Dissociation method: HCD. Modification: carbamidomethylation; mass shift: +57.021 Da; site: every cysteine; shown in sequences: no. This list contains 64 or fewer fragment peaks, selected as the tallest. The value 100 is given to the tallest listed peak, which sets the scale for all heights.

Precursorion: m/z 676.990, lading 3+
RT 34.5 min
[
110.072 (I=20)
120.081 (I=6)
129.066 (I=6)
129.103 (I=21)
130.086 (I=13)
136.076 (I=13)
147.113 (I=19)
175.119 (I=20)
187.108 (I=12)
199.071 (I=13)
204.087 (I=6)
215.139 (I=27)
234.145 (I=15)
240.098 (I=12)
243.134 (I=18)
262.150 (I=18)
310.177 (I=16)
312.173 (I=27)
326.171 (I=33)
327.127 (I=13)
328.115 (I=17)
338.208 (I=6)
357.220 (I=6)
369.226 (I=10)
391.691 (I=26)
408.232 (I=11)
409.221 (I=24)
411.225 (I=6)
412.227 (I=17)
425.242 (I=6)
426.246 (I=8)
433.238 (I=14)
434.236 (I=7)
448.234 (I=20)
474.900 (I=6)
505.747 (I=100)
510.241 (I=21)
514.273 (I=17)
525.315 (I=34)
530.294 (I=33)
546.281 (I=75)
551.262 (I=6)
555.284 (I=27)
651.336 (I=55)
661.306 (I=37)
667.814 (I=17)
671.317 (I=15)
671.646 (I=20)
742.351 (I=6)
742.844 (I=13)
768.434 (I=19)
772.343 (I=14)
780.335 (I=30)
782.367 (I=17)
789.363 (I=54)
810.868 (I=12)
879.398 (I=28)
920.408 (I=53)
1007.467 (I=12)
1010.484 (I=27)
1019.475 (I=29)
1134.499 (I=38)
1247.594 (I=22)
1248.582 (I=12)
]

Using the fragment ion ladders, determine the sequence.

Precursor record: m/z 676.990 | charge 3+ | neutral mass 2027.948 Da.

y fragments, read from the C-terminus, starting with one water and one proton (19.018):
y1 175.119: +156.101 = R
y2 262.150: +87.031 = S
y3 409.221: +147.071 = F
y4 546.281: +137.060 = H
y5 661.306: +115.025 = D
y6 789.363: +128.057 = Q
y7 920.408: +131.045 = M
y8 1019.475: +99.067 = V
y9 1134.499: +115.024 = D
y10 1247.594: +113.095 = L/I
From the final y ion to the full peptide (MH+): 781.36 = a gap, not read here

b series, N-terminal end first, starting from the mass of a proton (1.007):
b ion 514.273: +513.266 = a gap, not read here
b ion 651.336: +137.063 = H
b ion 782.367: +131.031 = M
b ion 1010.484: +228.117 = possibly D + L/I, or E + V (order not shown)

Sequence with mass gaps: <gap 513.266>HMLDVMQDHFSR. Any L could be I.

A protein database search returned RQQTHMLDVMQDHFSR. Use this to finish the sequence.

The gap of 513.266 is RQQT, calculated 513.266.
The peptide's calculated mass is 2027.942 Da.

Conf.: high
Interpreted peaks: 175.119: y(1) +R; 262.150: y(2) +S; 409.221: y(3) +F; 546.281: y(4) +H; 661.306: y(5) +D; 789.363: y(6) +Q; 920.408: y(7) +M; 1019.475: y(8) +V; 510.241: y(8)++; 1134.499: y(9) +D; 1247.594: y(10) +L; 514.273: b(4); 651.336: b(5) +H; 326.171: b(5)++; 782.367: b(6) +M; 391.691: b(6)++; 448.234: b(7)++ +L; 1010.484: b(8) +D; 505.747: b(8)++; 555.284: b(9)++ +V; 742.351: b(12)++ +MQD; 810.868: b(13)++ +H; 772.343: y(6)-NH3; 671.317: precursor-NH3+++; 110.072: H immonium; 120.081: F immonium; 671.646: precursor-NH3+++ isotope